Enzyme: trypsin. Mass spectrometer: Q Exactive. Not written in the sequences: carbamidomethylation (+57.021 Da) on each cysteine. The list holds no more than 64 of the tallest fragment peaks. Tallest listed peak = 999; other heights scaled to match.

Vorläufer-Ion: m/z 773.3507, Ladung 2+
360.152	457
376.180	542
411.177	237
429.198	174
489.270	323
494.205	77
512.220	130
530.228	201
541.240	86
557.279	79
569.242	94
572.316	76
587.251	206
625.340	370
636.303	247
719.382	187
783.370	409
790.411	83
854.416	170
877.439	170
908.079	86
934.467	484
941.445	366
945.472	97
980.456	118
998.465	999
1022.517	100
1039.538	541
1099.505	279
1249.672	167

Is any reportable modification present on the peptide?
Yes, the peptide has cyclisation to pyroglutamate on the N-terminus and oxidation on M10.

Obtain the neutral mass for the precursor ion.
1544.687 Da. Working: subtract the proton mass 1.00728 from the m/z, then multiply by 2.

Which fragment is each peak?
360.152 (b3+), 376.180 (y4+), 489.270 (y5+), 530.228 (b5-H2O+), 587.251 (b6-H2O+), 636.303 (y6+), 783.370 (y7+), 790.411 (y8-CH4SO+), 854.416 (y8+), 877.439 (y9-CH4SO+), 934.467 (y10-CH4SO+), 941.445 (y9+), 980.456 (y10-H2O+), 998.465 (y10+), 1099.505 (y11+)

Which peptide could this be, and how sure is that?
#1 [Gln->pyro-Glu]-QFTSTGSAFM[Oxidation]IGDGK (99%)

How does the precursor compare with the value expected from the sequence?
A theoretical m/z of 773.3481 puts the error at +3.3 ppm.